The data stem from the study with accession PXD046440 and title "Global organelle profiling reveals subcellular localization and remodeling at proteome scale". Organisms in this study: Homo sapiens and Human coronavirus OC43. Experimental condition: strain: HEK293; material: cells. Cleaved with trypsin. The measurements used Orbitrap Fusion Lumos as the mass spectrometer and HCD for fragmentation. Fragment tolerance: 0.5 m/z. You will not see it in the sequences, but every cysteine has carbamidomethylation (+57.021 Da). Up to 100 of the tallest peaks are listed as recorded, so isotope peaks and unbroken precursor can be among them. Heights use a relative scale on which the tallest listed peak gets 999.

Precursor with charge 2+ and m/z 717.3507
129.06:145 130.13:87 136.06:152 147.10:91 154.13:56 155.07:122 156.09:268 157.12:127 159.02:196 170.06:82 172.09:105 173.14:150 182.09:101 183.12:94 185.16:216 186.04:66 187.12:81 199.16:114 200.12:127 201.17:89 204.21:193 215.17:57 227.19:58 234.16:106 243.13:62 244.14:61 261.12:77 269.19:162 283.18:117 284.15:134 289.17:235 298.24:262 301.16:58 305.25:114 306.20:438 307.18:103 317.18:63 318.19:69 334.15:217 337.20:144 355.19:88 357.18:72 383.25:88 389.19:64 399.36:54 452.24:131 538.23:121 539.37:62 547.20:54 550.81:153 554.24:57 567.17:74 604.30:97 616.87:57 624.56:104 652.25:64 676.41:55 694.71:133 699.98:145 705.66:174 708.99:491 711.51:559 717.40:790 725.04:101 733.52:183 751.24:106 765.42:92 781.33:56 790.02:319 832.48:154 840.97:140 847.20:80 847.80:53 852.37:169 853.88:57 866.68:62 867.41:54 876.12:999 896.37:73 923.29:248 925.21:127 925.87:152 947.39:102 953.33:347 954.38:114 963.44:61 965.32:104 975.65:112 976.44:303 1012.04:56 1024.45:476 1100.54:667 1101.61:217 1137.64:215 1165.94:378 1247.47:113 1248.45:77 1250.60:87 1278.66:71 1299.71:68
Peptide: WFFTSARPGDLH
Certainty: secure
PTMs: none
Elemental formula: C68H92N18O17
Calculated mass: 1432.6888 Da
Precursor mass error: -1.3 ppm
Backbone bonds with an ion: 8 of 11
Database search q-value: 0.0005
Source protein: Pre-rRNA-processing protein TSR1 homolog (TSR1, Q2NL82)
Precursor neutral mass: 1432.687 Da
Termini: one end was not made by the enzyme
Order not shown by the fragments: A6-R7, P8-D10
Peak assignments: y10 (1100.54); a2 (306.20); y9 (953.33); b8-17 (976.44); y1 (156.09); y10+i (1101.61); b2 (334.15); y8 (852.37); y2 (269.19); y10^2 (550.81); y5 (538.23); y9+i (954.38); y11 (1247.47); y11^2 (624.56); y7 (765.42); y7^2 (383.25); a11 (1250.60); y11+i (1248.45); b7 (896.37); b11 (1278.66); b5-17 (652.25); a4 (554.24); y6-18 (676.41)